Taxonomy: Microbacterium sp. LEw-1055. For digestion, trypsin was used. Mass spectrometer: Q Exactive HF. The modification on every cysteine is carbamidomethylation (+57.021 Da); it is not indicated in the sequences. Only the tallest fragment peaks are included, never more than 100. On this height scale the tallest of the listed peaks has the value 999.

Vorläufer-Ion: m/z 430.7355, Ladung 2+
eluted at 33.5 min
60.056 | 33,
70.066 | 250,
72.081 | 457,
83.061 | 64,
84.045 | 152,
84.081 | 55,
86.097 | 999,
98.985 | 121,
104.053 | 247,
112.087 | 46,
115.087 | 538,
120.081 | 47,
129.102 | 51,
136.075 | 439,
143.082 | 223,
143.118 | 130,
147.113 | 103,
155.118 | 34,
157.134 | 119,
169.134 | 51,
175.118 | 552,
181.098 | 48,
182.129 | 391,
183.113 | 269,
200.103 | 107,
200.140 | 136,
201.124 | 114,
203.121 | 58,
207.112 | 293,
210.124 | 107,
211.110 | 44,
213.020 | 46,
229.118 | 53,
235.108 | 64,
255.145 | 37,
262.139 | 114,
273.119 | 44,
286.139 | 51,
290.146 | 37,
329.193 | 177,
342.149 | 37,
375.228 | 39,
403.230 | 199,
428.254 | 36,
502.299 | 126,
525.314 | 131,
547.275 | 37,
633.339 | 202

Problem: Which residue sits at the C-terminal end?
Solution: The residue is arginine (R).

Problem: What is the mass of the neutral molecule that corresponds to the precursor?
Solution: 859.456 Da, from (m/z − 1.00728) × 2.

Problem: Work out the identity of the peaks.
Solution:
y1 +R: 175.118
y2 +D: 290.146
y3 +I: 403.230
y4 +V: 502.299
y5 +M: 633.339
y2-NH3: 273.119
b2-H2O: 210.124
b2-NH3: 211.110
b3-NH3: 342.149
a2: 200.140
internal-ID-CO: 201.124
internal-ID: 229.118
V immonium: 72.081
Q-NH3 immonium: 84.045
L/I immonium: 86.097
M immonium: 104.053
R-NH3 immonium: 112.087

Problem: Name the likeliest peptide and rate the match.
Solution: QVMVIDR (90%) or SFTPVPGR (5%)
Another sequence also explains some of the peaks.

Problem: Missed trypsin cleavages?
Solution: The peptide contains none.

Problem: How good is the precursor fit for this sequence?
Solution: Error -2.5 ppm vs. calculated m/z 430.7366.

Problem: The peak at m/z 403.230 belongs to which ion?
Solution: The peak at m/z 403.230 belongs to y3, i.e. the last 3 residues (IDR), charge 1+.